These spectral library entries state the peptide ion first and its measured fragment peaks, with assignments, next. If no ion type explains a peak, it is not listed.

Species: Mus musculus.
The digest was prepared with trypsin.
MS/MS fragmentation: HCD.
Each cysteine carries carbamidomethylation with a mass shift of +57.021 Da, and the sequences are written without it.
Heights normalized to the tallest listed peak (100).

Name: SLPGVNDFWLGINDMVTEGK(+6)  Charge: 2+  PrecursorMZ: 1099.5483
-----
  1744.83 (9) = y15
  1515.77 (19) = y13
  1368.69 (41) = y12
  1182.61 (56) = y11
  1069.53 (100) = y10
  1012.50 (17) = y9
  999.49 (56) = y18^2+
  990.48 (11) = y18-18^2+
  899.42 (46) = y8
  785.38 (9) = y7
  670.35 (27) = y6
  630.29 (22) = int PGVNDF
  563.22 (13) = int NDFW
  539.31 (21) = y5
  483.22 (71) = int PGVND
  440.24 (82) = y4
  436.26 (8) = b5-18
  377.15 (20) = int NDF
  368.19 (51) = int PGVN
  361.12 (9) = int NDM
  339.20 (18) = y3
  337.19 (10) = b4-18
  321.19 (19) = y3-18
  254.15 (42) = int PGV
  231.10 (8) = int TE
  230.08 (7) = int ND
  228.13 (8) = int IN
  210.15 (52) = y2
  201.12 (14) = b2
  192.14 (8) = y2-18
  173.13 (31) = a2
  159.09 (13) = immonium W
  155.08 (54) = int PG
  153.13 (11) = y1
  135.12 (22) = y1-18
  120.08 (19) = immonium F
  104.05 (8) = immonium M
-----
Est. probability: 99%

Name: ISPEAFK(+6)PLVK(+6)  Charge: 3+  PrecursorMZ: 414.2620
-----
  943.60 (41) = y8
  925.59 (7) = y8-18
  814.56 (66) = y7
  743.52 (28) = y6
  596.45 (25) = y5
  579.33 (10) = int PEAFK(+6)
  564.35 (21) = y10^2+
  520.83 (68) = y9^2+
  472.30 (9) = y8^2+
  463.30 (20) = y8-18^2+
  462.34 (100) = y4
  445.21 (10) = int PEAF
  444.33 (22) = y4-18
  407.78 (10) = y7^2+
  385.17 (13) = int SPEA
  365.29 (6) = y3
  347.56 (15) = y9^3+
  314.14 (22) = int SPE
  310.21 (22) = int PLV
  298.14 (35) = int PEA
  296.12 (13) = int SPE-18
  282.19 (10) = int FK(+6)
  252.20 (32) = y2
  234.19 (8) = y2-18
  231.67 (14) = y4^2+
  227.10 (59) = int PE
  211.14 (27) = int PL
  201.12 (43) = b2
  201.09 (6) = int EA
  199.11 (67) = int PE-28
  185.09 (30) = int SP
  183.15 (11) = int PL-28
  173.13 (97) = a2
  167.08 (9) = int SP-18
  157.10 (34) = int SP-28
  153.13 (56) = y1
  136.11 (38) = y1-17
  135.12 (93) = y1-18
  120.08 (14) = immonium F
  102.06 (13) = immonium E
-----
Est. probability: 99%

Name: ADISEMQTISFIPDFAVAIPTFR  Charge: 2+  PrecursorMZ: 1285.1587
-----
  1794.97 (6) = y16
  1693.93 (8) = y15
  1580.85 (31) = y14
  1493.81 (12) = y13
  1346.74 (23) = y12
  1233.66 (91) = y11
  1021.58 (21) = y9
  989.46 (3) = b9
  971.45 (8) = b9-18
  876.38 (9) = b8
  874.51 (6) = y8
  858.36 (14) = b8-18
  803.48 (7) = y7
  775.33 (5) = b7
  704.41 (17) = y6
  647.27 (11) = b6
  633.37 (13) = y5
  629.26 (5) = b6-18
  601.30 (5) = int PDFAVA
  530.26 (4) = int PDFAV
  520.29 (100) = y4
  516.23 (11) = b5
  503.26 (8) = y4-17
  498.22 (11) = b5-18
  476.18 (5) = int SEMQ
  387.19 (5) = b4
  369.18 (5) = b4-18
  361.15 (4) = int MQT
  348.12 (7) = int SEM
  343.14 (7) = int MQT-18
  300.16 (5) = b3
  260.11 (9) = int MQ
  217.08 (6) = int SE
  201.12 (5) = int IS
  175.12 (10) = y1
-----
Est. probability: 99%